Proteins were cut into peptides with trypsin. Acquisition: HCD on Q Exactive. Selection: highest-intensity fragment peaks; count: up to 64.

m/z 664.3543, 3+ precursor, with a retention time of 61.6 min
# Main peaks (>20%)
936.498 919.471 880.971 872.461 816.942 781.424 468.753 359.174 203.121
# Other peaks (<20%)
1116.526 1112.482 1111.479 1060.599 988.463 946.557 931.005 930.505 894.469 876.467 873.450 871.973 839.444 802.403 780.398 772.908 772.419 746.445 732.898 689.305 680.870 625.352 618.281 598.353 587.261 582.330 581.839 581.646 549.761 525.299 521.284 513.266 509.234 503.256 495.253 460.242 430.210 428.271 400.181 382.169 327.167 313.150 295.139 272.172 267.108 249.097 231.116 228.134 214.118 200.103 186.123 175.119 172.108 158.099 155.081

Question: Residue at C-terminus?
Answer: Arginine, written R.

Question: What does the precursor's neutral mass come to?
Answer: 1990.041 Da, found by subtracting 1.00728 from the m/z and multiplying the difference by 3.

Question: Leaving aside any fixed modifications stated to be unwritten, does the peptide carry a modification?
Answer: No, there is none to report.

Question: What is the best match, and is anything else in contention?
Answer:
  MVQAPSQSLLPPAQDRPR [confident]

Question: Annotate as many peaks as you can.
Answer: 781.42 is y14(2+); 203.12 is a2; 816.94 is y15(2+); 936.50 is y8; 880.97 is y16(2+); 359.17 is b3; 468.75 is y8(2+); 872.46 is y16-NH3(2+); 919.47 is y8-NH3; 428.27 is y3; 231.12 is b2; 732.90 is y13(2+); 625.35 is y11(2+); 272.17 is y2; 509.23 is internal PPAQD; 228.13 is internal VQ; 931.01 is y17(2+) iso1; 313.15 is internal PSQ; 772.91 is y14-NH3(2+); 430.21 is b4; 295.14 is internal PSQ-H2O; 200.10 is internal QA; 525.30 is y9(2+); 581.84 is y10(2+); 871.97 is y16-H2O(2+); 400.18 is internal PSQS; 513.27 is internal PSQSL; 172.11 is internal QA-CO; 930.51 is y17(2+); 175.12 is y1; 772.42 is y14-H2O(2+); 839.44 is y7; 460.24 is y8-NH3(2+); 680.87 is y12-NH3(2+)
Likely co-fragmented peptide: NVQDAIADAEQR/2 at m/z 665.32, with 214.12 is b2; 503.26 is y4; 618.28 is y5; 802.40 is y7; 988.46 is y9; 1116.53 is y10